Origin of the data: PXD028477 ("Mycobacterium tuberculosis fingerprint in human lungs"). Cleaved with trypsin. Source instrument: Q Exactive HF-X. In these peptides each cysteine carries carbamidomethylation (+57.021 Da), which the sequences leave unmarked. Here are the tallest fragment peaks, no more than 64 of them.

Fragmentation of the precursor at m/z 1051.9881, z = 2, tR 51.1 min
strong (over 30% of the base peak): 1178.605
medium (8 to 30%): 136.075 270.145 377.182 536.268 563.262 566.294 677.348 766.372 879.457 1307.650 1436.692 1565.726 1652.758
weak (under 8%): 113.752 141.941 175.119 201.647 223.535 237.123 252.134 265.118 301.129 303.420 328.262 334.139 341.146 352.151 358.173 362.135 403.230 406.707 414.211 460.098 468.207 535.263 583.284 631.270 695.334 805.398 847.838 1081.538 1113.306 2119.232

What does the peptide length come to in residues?
Residues: 18.

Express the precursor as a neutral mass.
Computed: 2101.962 Da. Method: (m/z − 1.00728) × 2.

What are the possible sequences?
1) VSTYSEEEPTTLAEYVER: high, 99%

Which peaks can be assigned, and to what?
136.08 = Y immonium, 175.12 = y1, 237.12 = internal-TY-CO, 265.12 = internal-TY, 270.15 = b3-H2O, 334.14 = internal-STY-H2O, 352.15 = internal-STY, 403.23 = y3, 566.29 = y4, 695.33 = y5, 766.37 = y6, 879.46 = y7, 1178.61 = y10, 1307.65 = y11, 1436.69 = y12, 1565.73 = y13, 1652.76 = y14

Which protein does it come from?
Chaperone protein HtpG (htpG, P9WMJ7, Mycobacterium tuberculosis), residues 420 to 437.

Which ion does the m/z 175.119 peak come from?
The ion y1 accounts for m/z 175.119: the last residue (R), charge 1+.

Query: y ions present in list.
y1, y3, y4, y5, y6, y7, y10, y11, y12, y13 and y14.

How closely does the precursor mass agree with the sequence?
That is an error of -3.6 ppm, since the calculated m/z is 1051.9919.